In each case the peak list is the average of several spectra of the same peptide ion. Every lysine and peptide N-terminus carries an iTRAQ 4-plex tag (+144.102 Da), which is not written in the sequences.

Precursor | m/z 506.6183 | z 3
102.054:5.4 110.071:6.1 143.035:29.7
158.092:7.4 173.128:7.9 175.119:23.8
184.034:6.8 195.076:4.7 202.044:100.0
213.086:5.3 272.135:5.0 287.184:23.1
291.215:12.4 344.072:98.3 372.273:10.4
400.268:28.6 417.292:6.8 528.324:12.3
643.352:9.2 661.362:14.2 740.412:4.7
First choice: AAIQETVSATLNR
ID confidence: high
Could also be: n/a
Formula: C61[13C]3H112N19[15N]O22 | Monoisotopic mass: 1516.8331 Da | Share of listed intensity explained: 34%
Matched peaks:
m/z 102.054: imm. E
m/z 158.092: y1-NH3
m/z 175.119: y1
m/z 272.135: y2-NH3
m/z 287.184: b2
m/z 372.273: a3
m/z 400.268: b3
m/z 528.324: b4
m/z 643.352: y6-H2O
m/z 661.362: y6
m/z 740.412: b6-H2O

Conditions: Species of origin: Arabidopsis thaliana. The experiment used HCD for fragmentation.